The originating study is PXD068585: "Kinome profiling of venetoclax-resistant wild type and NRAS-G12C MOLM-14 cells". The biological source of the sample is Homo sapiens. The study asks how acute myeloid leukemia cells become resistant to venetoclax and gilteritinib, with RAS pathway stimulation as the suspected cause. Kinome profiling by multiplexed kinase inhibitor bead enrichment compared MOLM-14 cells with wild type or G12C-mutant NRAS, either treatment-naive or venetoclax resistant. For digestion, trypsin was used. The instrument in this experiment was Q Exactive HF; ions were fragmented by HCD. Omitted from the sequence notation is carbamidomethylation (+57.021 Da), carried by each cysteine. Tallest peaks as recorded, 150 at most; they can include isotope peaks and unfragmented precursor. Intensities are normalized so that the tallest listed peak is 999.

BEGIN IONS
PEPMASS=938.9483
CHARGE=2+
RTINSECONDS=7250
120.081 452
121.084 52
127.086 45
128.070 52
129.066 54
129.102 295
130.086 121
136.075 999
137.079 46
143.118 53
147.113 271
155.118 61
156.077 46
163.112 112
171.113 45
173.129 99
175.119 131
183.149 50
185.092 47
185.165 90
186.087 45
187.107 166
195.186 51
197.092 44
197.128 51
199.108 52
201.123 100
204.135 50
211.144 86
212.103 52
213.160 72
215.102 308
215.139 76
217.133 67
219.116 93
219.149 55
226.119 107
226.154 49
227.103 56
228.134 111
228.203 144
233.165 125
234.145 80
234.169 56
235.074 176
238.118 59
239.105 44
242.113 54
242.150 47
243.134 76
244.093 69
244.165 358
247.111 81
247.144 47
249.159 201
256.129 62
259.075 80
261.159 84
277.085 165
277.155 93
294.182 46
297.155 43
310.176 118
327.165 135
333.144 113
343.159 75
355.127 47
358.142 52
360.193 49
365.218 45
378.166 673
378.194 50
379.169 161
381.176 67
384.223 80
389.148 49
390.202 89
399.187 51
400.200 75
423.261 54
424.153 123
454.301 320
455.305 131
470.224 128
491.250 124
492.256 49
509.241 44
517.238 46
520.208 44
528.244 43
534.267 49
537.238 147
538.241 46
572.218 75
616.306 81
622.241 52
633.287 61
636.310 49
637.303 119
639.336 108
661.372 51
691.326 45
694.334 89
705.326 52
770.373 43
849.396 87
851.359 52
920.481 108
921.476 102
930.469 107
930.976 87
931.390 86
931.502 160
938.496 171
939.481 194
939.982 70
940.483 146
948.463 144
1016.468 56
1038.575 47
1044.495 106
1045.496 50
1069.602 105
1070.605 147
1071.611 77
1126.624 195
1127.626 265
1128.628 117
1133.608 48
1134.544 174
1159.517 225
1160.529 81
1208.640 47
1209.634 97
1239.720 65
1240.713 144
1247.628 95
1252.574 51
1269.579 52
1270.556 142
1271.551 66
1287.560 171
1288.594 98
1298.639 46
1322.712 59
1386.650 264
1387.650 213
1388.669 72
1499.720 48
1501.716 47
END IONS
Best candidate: DVYIVQDLM[Dioxidation]ETDLYK
Est. probability: 90%
Theoretical neutral mass: 1875.8812 Da | Explained intensity: 30% | Bond coverage: 9 of 14 | Order not shown by the fragments: D1-V2, V5-Q6, L8-E10, T11-D12
What each peak is:
* 147.113 = y_1
* 310.176 = y_2
* 423.261 = y_3
* 639.336 = y_5
* 1044.495 = y_8
* 1159.517 = y_9
* 1386.650 = y_11
* 1499.720 = y_12
* 215.102 = b_2
* 378.166 = b_3
* 491.250 = b_4
* 129.102 = y_1-H2O
* 130.086 = y_1-NH3
* 1270.556 = y_10-NH3
* 197.092 = b_2-H2O
* 187.107 = a_2
* 343.159 = internal VQD
* 520.208 = internal QDLM[Dioxidation]
* 136.075 = Imm-Y
* 137.079 = Imm-Y M+1
* 379.169 = b_3 M+1
* 492.256 = b_4 M+1
* 1045.496 = y_8 M+1
* 1160.529 = y_9 M+1
* 1271.551 = y_10-NH3 M+1
* 1387.650 = y_11 M+1